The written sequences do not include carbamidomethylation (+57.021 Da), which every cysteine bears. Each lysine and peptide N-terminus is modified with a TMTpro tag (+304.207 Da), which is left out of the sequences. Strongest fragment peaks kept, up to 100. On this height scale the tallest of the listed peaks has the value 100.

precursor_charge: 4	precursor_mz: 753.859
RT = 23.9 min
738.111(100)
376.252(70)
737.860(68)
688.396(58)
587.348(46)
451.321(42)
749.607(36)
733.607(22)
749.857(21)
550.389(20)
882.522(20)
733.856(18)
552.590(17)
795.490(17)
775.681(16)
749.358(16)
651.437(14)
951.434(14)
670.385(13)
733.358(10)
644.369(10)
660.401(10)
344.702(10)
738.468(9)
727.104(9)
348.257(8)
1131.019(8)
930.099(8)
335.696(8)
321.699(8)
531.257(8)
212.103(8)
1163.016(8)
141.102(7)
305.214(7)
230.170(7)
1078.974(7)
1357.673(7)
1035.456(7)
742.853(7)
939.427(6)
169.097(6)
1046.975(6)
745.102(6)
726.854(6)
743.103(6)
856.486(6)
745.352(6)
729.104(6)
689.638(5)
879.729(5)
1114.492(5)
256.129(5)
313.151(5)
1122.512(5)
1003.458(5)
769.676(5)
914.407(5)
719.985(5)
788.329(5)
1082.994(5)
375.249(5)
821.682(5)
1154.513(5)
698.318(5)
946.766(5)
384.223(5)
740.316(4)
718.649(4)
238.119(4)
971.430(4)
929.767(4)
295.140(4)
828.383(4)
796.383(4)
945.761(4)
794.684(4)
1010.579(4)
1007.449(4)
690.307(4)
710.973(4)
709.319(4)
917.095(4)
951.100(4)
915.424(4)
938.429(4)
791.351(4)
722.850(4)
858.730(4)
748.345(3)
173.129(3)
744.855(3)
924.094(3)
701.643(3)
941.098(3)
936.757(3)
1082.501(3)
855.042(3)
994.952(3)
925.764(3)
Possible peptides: no peptide assigned

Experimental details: The sample analysed here came from Mus musculus. Recorded for this sample: extract: streptavidin-enriched biotinylated proteins; fraction: fraction 5. Digestion of the proteins employed trypsin. Note that fragmentation was by HCD.